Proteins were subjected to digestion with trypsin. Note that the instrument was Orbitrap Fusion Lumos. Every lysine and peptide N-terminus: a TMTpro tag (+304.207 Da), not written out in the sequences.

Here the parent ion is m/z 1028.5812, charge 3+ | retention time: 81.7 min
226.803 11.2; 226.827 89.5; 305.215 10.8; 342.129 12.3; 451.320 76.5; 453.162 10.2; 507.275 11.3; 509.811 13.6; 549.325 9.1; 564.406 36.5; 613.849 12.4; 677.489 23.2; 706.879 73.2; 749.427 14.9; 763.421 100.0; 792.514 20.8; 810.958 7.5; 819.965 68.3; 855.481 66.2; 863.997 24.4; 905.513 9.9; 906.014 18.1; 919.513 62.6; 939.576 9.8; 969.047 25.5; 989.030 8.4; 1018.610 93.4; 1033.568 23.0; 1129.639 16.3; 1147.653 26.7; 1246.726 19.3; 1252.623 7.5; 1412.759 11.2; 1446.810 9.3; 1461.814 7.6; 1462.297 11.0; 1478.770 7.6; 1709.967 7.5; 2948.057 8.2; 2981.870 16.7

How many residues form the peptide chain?
20 residues.

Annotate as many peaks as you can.
b9^2+ 763.42, y6 1018.61, y1 451.32, b8^2+ 706.88, b10^2+ 819.97, b11^2+ 855.48, b12^2+ 919.51, y2 564.41, y7 1147.65, b13^2+ 969.05, y3 677.49, b14^2+ 1033.57, y4 792.51, y8 1246.73, y7-H2O 1129.64, y6^2+ 509.81, b6^2+ 613.85, int PED 342.13, b2 507.28, b8 1412.76, tag ion 305.22, b3 939.58, b5^2+ 549.33, b10-H2O^2+ 810.96, b11 1709.97

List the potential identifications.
{"SDKASEGELLAQVEPEDLIK": 0.99}

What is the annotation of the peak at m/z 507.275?
That peak, m/z 507.275, is b2: the first 2 residues (SD), charge 1+.